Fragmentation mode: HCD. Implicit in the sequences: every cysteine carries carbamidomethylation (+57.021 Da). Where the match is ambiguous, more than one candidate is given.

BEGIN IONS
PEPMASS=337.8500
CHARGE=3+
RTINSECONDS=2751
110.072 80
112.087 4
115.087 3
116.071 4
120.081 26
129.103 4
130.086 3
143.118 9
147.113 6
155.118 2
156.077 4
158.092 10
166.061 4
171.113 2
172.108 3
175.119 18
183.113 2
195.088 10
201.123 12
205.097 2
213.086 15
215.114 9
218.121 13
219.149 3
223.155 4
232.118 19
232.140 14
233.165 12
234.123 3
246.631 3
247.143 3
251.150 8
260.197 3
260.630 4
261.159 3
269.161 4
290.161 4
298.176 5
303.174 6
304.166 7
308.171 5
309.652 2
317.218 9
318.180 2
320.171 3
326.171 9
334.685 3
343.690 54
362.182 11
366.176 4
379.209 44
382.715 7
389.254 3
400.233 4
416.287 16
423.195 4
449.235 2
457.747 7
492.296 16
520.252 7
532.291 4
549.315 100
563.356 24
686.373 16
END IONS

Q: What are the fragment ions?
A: 175.119: y1 | 232.140: y2 | 379.209: y3 | 492.296: y4 | 549.315: y5 | 686.373: y6 | 343.690: y6 2+ | 400.233: y7 2+ | 457.747: y8 2+ | 213.086: b2 | 326.171: b3 | 232.118: b4 2+ | 520.252: b5 | 260.630: b5 2+ | 158.092: y1-NH3 | 215.114: y2-NH3 | 362.182: y3-NH3 | 532.291: y5-NH3 | 449.235: y8-NH3 2+ | 298.176: a3 | 143.118: int GL-CO | 171.113: int GL | 195.088: int HG | 205.097: int FG | 223.155: int LH-CO | 233.165: int LF-CO | 251.150: int LH | 261.159: int LF | 308.171: int LHG | 318.180: int GLF | 366.176: int N(+0.98)LH | 423.195: int N(+0.98)LHG | 110.072: immonium H | 112.087: immonium R-NH3 | 120.081: immonium F

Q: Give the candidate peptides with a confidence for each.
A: {"PN(+0.98)LHGLFGR": "confident"}

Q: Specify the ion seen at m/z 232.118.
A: The peak at m/z 232.118 is b4 2+: the first 4 residues (PNLH), charge 2+.

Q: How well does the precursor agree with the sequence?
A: Against the calculated m/z of 337.8505, the error is -1.6 ppm.

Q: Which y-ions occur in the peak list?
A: y1, y2, y3, y4, y5, y6, y7 and y8.

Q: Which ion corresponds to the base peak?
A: The ion y5 gives the peak at m/z 549.315; it corresponds to the last 5 residues (GLFGR), charge 1+.